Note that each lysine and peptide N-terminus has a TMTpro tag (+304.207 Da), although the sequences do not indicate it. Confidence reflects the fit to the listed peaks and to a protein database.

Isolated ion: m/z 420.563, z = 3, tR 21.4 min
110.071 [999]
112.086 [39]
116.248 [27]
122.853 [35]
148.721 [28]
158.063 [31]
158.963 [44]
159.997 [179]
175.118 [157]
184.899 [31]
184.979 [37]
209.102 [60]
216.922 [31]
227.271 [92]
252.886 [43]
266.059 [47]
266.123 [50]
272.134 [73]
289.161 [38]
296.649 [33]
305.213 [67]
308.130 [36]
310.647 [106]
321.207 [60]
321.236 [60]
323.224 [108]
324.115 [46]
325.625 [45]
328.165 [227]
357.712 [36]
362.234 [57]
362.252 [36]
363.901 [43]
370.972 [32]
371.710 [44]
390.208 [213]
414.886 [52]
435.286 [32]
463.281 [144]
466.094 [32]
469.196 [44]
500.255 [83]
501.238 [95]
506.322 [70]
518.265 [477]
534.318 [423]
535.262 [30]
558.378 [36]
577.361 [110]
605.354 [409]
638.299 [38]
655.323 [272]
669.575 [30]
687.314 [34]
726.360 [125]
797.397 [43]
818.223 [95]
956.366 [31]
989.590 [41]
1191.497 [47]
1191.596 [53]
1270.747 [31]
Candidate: GTAAHQTNR
How sure: near certain, 99%
Alternative assignments: n/a
Intensity explained: 71% | Backbone bonds with an ion: 8 of 8 | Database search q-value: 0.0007 | Observed mass: 1258.667 Da | Stretches of unproven order: none
Annotation:
110.071 → immonium H
518.265 → y4
534.318 → b3
605.354 → b4
655.323 → y5
328.165 → y5²⁺
390.208 → y3
175.118 → y1
463.281 → b2
726.360 → y6
577.361 → a4
501.238 → y4-NH3
500.255 → y4-H2O
272.134 → y2-NH3
506.322 → a3
305.213 → intact tag
209.102 → internal AH
362.234 → b1
414.886 → p-NH3³⁺
266.123 → internal HQ
371.710 → b5²⁺
797.397 → y7
112.086 → immonium R-NH3
289.161 → y2
638.299 → y5-NH3
435.286 → a2

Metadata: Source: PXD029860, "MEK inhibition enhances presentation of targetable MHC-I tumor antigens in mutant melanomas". Sample from Homo sapiens. Sample conditions: strain: SK-MEL-28; material: melanoma cells. The protease here was trypsin. Run on Orbitrap Exploris 480, fragmented with HCD.